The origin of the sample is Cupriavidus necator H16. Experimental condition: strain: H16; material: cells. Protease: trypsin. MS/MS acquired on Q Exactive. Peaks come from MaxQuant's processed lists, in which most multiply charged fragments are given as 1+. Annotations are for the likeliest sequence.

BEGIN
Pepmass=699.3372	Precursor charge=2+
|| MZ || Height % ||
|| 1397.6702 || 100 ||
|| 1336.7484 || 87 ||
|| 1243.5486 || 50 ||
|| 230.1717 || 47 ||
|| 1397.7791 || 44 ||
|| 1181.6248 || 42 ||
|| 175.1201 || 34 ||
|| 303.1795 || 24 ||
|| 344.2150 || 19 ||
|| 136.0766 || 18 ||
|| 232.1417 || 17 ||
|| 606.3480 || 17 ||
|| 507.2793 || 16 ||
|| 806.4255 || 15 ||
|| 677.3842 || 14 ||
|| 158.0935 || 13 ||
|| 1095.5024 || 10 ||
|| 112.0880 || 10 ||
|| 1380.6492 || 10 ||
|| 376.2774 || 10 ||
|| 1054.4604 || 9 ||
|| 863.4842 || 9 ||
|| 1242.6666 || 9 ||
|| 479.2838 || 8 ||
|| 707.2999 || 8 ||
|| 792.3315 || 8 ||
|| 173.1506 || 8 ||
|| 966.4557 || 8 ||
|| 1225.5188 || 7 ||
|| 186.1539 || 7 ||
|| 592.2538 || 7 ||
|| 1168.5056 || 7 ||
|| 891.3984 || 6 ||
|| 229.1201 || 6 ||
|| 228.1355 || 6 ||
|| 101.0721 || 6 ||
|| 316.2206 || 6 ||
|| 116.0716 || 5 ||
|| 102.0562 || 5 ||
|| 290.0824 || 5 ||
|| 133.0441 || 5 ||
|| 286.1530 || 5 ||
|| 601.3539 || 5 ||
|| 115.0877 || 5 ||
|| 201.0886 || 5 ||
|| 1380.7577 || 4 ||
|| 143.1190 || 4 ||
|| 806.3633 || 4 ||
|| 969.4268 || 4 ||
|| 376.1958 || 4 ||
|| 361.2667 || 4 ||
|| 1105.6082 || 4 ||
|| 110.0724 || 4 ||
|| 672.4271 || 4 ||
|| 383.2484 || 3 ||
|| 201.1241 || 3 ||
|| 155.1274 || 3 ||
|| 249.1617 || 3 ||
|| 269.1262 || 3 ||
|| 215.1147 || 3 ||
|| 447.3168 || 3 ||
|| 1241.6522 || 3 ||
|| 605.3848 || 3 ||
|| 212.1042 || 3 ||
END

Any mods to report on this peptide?
Yes, the peptide carries a TMT 6/10/11-plex tag on the N-terminus and carbamidomethylation on C6.

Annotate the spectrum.
175.12 (y1 +R), 303.18 (y2 +Q), 592.25 (y4 +C(cam)E), 792.33 (y6 +AE), 891.40 (y7 +V), 1054.46 (y8 +Y), 344.22 (b1 +(tmt)-N), 507.28 (b2 +Y), 606.35 (b3 +V), 677.38 (b4 +A), 806.43 (b5 +E), 966.46 (b6 +C(cam)), 1095.50 (b7 +E), 158.09 (y1-NH3), 286.15 (y2-NH3), 316.22 (a1), 479.28 (a2), 1397.67 (precursor), 101.07 (imm. Q), 102.06 (imm. E), 112.09 (imm. R-NH3), 133.04 (imm. C(cam)), 136.08 (imm. Y), 230.17 (tag ion)

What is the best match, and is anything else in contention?
(tmt)-NYVAEC(cam)EQR (99%)

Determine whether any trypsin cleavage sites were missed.
Zero.